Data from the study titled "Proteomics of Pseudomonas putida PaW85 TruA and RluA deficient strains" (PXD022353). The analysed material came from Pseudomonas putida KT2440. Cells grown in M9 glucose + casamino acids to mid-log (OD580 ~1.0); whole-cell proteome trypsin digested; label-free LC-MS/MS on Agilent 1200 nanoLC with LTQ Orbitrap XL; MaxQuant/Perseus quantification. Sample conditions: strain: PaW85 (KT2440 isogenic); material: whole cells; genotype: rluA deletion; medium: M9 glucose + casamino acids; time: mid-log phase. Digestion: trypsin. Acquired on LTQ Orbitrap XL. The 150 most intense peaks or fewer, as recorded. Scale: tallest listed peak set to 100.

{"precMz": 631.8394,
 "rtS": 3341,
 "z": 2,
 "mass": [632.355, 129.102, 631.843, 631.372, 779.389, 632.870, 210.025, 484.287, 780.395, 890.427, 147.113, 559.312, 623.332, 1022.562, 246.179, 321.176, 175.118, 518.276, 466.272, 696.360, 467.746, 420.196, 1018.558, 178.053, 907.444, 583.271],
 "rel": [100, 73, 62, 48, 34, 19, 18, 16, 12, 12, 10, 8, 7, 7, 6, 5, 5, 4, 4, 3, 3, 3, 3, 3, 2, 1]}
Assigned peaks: 129.102 y(1)-H2O, 147.113 y(1), 321.176 y(3), 466.272 b(5)-H2O, 484.287 b(5), 518.276 y(9)++, 583.271 y(5), 623.332 p-NH3++, 631.843 p++, 779.389 y(7), 780.395 y(7) isotope, 890.427 y(8)-NH3, 907.444 y(8)
Sequence: AGVKQPVFDSSK 99%
Mods: none
Chemical formula: C56H91N15O18
Intensity explained: 52%
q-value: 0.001
Protein: Sodium/alanine symporter (PP_0496, Q88QJ5)
Residues: 437-448
Organism: Pseudomonas putida
Observed mass: 1261.664 Da
Residues whose order the peaks leave open: A1-V3, P6-V7, F8-D9